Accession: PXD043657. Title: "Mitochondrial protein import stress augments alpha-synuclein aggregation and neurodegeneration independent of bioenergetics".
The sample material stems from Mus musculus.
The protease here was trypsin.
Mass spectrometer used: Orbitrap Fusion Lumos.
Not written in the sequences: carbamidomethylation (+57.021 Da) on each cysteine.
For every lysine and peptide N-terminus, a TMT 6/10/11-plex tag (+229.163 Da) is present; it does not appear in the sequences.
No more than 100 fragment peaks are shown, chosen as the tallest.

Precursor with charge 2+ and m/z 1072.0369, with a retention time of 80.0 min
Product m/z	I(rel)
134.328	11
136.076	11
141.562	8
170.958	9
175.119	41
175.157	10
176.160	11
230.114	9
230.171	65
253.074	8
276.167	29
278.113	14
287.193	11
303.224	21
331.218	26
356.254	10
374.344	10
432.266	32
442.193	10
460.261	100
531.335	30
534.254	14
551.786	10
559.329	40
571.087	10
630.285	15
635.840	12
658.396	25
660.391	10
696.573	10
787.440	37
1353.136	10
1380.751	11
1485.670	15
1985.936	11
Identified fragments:
175.119,y_1 +R
276.167,y_2 +T
534.254,y_4 +EE
1485.670,y_12
331.218,b_1 +T
460.261,b_2 +E
559.329,b_3 +V
658.396,b_4 +V
787.440,b_5 +E
303.224,a_1
432.266,a_2
531.335,a_3
230.114,internal TQ
136.076,imm Y
230.171,intact tag
Top hit: TEVVETTQVYTEEETR [firm, 99%]
Calculated mass: 2142.0531 Da
Precursor mass error: +2.9 ppm
Cleavages seen: 8 of 15
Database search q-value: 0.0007
Taxon: Mus musculus
Neutral mass: 2142.059 Da
Residues whose order the peaks leave open: T6-E12